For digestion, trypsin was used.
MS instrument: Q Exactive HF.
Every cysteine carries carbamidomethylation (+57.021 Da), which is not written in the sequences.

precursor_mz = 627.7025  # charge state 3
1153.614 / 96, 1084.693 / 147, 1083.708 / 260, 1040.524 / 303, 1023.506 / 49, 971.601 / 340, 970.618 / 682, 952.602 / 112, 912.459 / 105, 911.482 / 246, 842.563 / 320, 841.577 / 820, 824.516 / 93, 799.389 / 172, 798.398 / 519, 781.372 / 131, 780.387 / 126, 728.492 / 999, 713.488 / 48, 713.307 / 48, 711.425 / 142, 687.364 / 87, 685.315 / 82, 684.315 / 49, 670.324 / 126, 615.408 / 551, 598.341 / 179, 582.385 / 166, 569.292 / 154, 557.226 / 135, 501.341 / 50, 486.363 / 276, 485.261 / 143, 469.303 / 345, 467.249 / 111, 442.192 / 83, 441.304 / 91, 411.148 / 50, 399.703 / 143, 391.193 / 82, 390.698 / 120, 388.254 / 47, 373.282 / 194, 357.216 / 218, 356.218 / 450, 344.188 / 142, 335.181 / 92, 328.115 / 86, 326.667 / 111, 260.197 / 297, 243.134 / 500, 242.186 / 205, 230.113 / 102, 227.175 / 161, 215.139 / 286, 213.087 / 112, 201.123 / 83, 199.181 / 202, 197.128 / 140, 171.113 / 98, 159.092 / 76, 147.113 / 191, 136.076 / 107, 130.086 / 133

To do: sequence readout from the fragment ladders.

The precursor m/z of 627.7025 at charge 3+ translates to a neutral mass of 1880.086 Da.

Reading the y ions from the C-terminus, with water plus a proton (19.018) as the start:
y1 147.113: +128.095 = K
y2 260.197: +113.084 = L/I
y3 373.282: +113.085 = L/I
y4 486.363: +113.081 = L/I
y5 615.408: +129.045 = E
y6 728.492: +113.084 = L/I
y7 841.577: +113.085 = L/I
y8 970.618: +129.041 = E
y9 1083.708: +113.090 = L/I
Beyond the last y ion, up to the whole peptide (MH+): 797.38 = unidentified residues

For the b series, read from the N-terminus and start from a proton (1.007):
b2 242.186: +241.179 = maybe K + L/I; order not shown
b3 357.216: +115.030 = D
b5 569.292: +212.076 = maybe D + P; order not shown
b7 798.398: +229.106 = maybe Q + T; order not shown
b8 911.482: +113.084 = L/I
b9 1040.524: +129.042 = E
b10 1153.614: +113.090 = L/I

The steps fix <241.179>D<212.076><229.106>LELLELLLK, where a mass stands for residues that they leave open. Each L may be isoleucine.

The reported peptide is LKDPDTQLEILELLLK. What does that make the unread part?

The gap of 241.179 is LK, calculated 241.179.
The gap of 212.076 is PD, calculated 212.080.
The gap of 229.106 is TQ, calculated 229.106.
Peptide mass: 1880.087 Da (calculated).

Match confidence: confident
Assignments:
147.113  y1
260.197  y2
373.282  y3
486.363  y4
615.408  y5
728.492  y6
841.577  y7
970.618  y8
1083.708  y9
242.186  b2
357.216  b3
569.292  b5
798.398  b7
399.703  b7^2
911.482  b8
1040.524  b9
1153.614  b10
130.086  y1-NH3
952.602  y8-H2O
326.667  b6-H2O^2
780.387  b7-H2O
781.372  b7-NH3
390.698  b7-H2O^2
391.193  b7-NH3^2
1023.506  b9-NH3
199.181  internal IL-CO
213.087  internal DP
215.139  internal LE-CO
227.175  internal IL
230.113  internal TQ
243.134  internal LE
328.115  internal DPD
356.218  internal LEI
442.192  internal PDTQ
469.303  internal LEIL
485.261  internal EILE
684.315  internal PDTQLE